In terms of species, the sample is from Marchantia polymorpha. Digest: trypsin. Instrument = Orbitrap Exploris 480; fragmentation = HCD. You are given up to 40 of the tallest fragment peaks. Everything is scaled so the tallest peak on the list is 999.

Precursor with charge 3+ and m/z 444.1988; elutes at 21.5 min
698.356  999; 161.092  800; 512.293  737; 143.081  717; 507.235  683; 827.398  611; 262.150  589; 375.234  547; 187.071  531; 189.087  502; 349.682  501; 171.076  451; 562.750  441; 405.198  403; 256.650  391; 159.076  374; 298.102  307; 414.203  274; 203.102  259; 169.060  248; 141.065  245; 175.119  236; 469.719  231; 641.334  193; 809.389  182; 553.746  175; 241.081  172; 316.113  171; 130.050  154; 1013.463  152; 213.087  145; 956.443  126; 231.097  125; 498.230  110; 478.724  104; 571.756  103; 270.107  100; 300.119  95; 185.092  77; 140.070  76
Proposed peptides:
1. STEGEEGEHLSR	99%
Molecular formula: C52H83N17O24; Calculated monoisotopic mass: 1329.5797 Da; Precursor error: -3.8 ppm; Intensity explained: 87%; Residues the ladder does not order: S1-T2
Labelled peaks:
698.356  999 (y6); 161.092  800 (a2); 512.293  737 (y4); 143.081  717 (?); 507.235  683 (y9^2); 827.398  611 (y7); 262.150  589 (y2); 375.234  547 (y3); 187.071  531 (internal EG); 189.087  502 (b2); 349.682  501 (y6^2); 171.076  451 (b2-H2O); 562.750  441 (y10-H2O^2); 405.198  403 (y7-H2O^2); 256.650  391 (y4^2); 159.076  374 (internal EG-CO); 298.102  307 (internal EGE-H2O); 414.203  274 (y7^2); 203.102  259 (internal TE-CO); 169.060  248 (internal EG-H2O); 141.065  245 (?); 175.119  236 (y1); 469.719  231 (y8-H2O^2); 641.334  193 (y5); 809.389  182 (y7-H2O); 553.746  175 (?); 241.081  172 (?); 316.113  171 (internal EGE); 130.050  154 (?); 1013.463  152 (y9); 213.087  145 (internal TE-H2O); 956.443  126 (y8); 231.097  125 (internal TE); 498.230  110 (y9-H2O^2); 478.724  104 (y8^2); 571.756  103 (y10^2); 270.107  100 (?); 300.119  95 (b3-H2O); 185.092  77 (?); 140.070  76 (?)